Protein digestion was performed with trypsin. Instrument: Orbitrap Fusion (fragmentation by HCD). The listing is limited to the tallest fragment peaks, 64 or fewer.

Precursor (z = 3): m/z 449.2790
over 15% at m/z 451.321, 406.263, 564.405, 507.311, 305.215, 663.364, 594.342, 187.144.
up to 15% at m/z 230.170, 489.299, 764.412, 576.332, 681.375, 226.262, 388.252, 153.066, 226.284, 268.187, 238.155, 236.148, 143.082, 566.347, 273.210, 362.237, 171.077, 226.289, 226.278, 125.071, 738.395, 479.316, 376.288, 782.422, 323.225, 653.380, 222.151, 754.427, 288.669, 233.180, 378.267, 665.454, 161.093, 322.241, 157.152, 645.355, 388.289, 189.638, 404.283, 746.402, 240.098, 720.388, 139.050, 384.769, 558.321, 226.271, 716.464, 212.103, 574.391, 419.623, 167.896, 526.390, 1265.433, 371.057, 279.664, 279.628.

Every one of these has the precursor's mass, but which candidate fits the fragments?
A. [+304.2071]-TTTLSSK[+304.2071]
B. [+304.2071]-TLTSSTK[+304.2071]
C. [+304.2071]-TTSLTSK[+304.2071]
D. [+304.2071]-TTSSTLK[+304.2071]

Pick D, [+304.2071]-TTSSTLK[+304.2071].

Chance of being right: 85%
Other possibilities: [+304.2071]-TTSSTIK[+304.2071] [15%]
Peak identities, taking the likeliest candidate: y1 451.321, b1 406.263, y2 564.405, b2 507.311, tag ion 305.215, b4-H2O 663.364, b3 594.342, b2-H2O 489.299, b5-H2O 764.412, b3-H2O 576.332, b4 681.375, a3 566.347, a2 479.316, b5 782.422, a4 653.380, a5 754.427, a1 378.267, y3 665.454